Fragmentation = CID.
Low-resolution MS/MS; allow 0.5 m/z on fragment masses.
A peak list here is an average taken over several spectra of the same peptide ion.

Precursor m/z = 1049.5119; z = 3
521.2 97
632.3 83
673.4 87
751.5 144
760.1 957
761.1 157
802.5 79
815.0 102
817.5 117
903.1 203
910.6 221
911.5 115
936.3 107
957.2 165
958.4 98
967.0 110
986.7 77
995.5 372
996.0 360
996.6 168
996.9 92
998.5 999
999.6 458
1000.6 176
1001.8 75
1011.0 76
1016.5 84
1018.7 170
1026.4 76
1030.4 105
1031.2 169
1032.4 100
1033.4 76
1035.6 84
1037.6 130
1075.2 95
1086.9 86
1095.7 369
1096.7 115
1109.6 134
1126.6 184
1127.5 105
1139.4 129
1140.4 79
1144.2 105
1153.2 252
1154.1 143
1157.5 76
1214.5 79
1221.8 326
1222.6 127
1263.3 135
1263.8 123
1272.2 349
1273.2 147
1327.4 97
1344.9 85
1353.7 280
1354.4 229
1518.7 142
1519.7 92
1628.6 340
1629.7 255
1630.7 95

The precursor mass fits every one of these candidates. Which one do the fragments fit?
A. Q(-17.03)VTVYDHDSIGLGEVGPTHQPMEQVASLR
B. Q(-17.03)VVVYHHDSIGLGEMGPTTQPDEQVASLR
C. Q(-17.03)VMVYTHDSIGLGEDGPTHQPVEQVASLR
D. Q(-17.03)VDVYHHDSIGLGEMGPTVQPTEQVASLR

Choose C, Q(-17.03)VMVYTHDSIGLGEDGPTHQPVEQVASLR.

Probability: 0.99
Marked peaks: 632.3 (y11++) | 673.4 (y6+) | 760.1 (y14++) | 802.5 (y7+) | 815.0 (b15++ or y23+++) | 817.5 (y15++) | 910.6 (y17++) | 957.2 (b8+) | 967.0 (y18++) | 986.7 (y19-H2O++) | 995.5 (y19++) | 998.5 (y9+) | 999.6 (y9+ 13C) | 1011.0 (b19++) | 1026.4 (b9-H2O+) | 1075.2 (b20++) | 1095.7 (y21++) | 1109.6 (y10-NH3+) | 1126.6 (y10+) | 1127.5 (y10+ 13C) | 1139.4 (b10-H2O+) | 1153.2 (y22++) | 1157.5 (b10+) | 1214.5 (b11+) | 1221.8 (y23++) | 1272.2 (y24++) | 1327.4 (b12+) | 1353.7 (y25++) | 1518.7 (y14+) | 1519.7 (y14+ 13C) | 1628.6 (b15+) | 1629.7 (b15+ 13C)